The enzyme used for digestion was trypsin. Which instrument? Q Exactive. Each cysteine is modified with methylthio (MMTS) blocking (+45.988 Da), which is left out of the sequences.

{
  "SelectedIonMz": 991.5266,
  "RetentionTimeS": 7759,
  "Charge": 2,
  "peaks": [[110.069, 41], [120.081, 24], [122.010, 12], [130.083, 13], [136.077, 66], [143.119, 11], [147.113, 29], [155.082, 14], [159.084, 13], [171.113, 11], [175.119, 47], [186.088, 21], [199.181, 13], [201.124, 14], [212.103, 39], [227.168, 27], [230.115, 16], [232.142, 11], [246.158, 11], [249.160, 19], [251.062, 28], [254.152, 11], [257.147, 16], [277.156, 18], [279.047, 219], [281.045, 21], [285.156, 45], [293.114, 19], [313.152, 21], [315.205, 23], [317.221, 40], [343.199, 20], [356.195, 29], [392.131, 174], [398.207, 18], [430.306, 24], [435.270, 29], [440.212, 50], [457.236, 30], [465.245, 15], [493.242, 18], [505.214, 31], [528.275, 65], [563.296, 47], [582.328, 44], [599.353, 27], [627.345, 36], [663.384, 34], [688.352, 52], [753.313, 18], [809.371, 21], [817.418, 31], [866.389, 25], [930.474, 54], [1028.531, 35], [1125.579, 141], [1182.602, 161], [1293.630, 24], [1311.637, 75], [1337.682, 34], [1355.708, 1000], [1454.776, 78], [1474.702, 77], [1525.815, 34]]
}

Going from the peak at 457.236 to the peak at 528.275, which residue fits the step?
The gap comes to 71.039. The residue that fits is alanine (A), residue mass 71.037.

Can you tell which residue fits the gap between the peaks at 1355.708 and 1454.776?
The spacing comes out at 99.068. That corresponds to valine (V), residue mass 99.068.

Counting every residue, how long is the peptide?
The peptide is 19 residues long.

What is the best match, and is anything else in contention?
ATGLNAVPSQILEGQWAAR
P(correct): 99%

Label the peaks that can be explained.
int GL-CO = 143.12, b2-H2O = 155.08, int GL = 171.11, y1 = 175.12, int NA = 186.09, b3-H2O = 212.10, b3 = 230.12, y2 = 246.16, int GLN = 285.16, int PSQ = 313.15, a4 = 315.21, b4 = 343.20, int GLNA = 356.20, b5-NH3 = 440.21, b5 = 457.24, b6 = 528.28, a7 = 599.35, b7 = 627.35, y6 = 688.35, y8 = 930.47, y12-H2O = 1337.68, y12 = 1355.71, y13 = 1454.78, y14 = 1525.82

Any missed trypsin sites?
It has none.

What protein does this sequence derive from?
Integrin alpha-V (ITGAV, A0A8V0YKB7), residues 401 to 419.